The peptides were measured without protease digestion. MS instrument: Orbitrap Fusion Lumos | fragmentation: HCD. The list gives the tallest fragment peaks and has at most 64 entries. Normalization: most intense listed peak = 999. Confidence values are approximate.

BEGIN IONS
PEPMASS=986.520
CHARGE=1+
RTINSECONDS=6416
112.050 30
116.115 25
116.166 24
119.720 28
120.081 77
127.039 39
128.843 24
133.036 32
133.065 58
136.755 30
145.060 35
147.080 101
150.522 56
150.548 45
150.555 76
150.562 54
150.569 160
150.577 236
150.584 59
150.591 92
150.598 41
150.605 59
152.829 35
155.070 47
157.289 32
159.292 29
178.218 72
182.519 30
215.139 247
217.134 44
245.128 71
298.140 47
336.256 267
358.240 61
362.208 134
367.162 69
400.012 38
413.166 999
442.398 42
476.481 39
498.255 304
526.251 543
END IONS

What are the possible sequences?
(pyro)-QSVDLVFPV (prob. 0.98)

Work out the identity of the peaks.
mz,ion
120.08,imm F
215.14,y2
217.13,int(FP-CO)
245.13,int(FP)
298.14,b3
362.21,y3
413.17,b4
498.26,a5
526.25,b5